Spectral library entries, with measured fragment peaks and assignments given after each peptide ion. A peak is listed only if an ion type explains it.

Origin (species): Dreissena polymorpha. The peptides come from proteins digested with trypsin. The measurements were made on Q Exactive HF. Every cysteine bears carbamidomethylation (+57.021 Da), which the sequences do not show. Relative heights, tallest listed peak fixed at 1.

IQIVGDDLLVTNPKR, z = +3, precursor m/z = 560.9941
> 175.1187 / 0.52 [y1]
> 214.1551 / 0.18 [a2]
> 225.1230 / 0.29 [b2-17]
> 242.1495 / 1.00 [b2]
> 288.0812 / 0.25 [internal GDD]
> 387.1490 / 0.20 [internal VGDD]
> 400.2657 / 0.30 [y3]
> 401.1677 / 0.22 [internal GDDL]
> 615.3571 / 0.95 [y5]
> 714.4289 / 0.99 [y6]
> 827.5107 / 0.84 [y7]
> 940.5902 / 0.23 [y8]
> 1055.6198 / 0.18 [y9]
> 1227.6630 / 0.75 [y11]
Estimated confidence: very strong

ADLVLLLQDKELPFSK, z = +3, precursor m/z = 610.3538
> 129.1026 / 0.41 [y1-18]
> 147.1129 / 0.25 [y1]
> 159.0768 / 0.26 [a2]
> 185.1652 / 0.62 [internal LV-28]
> 187.0713 / 0.42 [b2]
> 199.1806 / 0.61 [internal LL-28]
> 201.1228 / 0.17 [internal DL-28]
> 213.1599 / 0.65 [internal LV]
> 227.1754 / 0.46 [internal LL]
> 229.1187 / 0.19 [internal DL]
> 234.1454 / 0.58 [y2]
> 300.1555 / 0.76 [b3]
> 326.2442 / 0.31 [internal LVL]
> 478.2663 / 1.00 [y4]
> 537.7822 / 0.24 [y9-17^2]
> 591.3513 / 0.26 [y5]
> 602.8336 / 0.29 [y10^2]
> 659.3729 / 0.22 [y11^2]
> 715.9172 / 0.26 [y12^2]
> 720.3918 / 0.16 [y6]
> 848.4843 / 0.19 [y7]
> 963.5158 / 0.37 [y8]
> 1074.5526 / 0.20 [y9-17]
> 1091.5741 / 0.26 [y9]
> 1204.6627 / 0.26 [y10]
Estimated confidence: very strong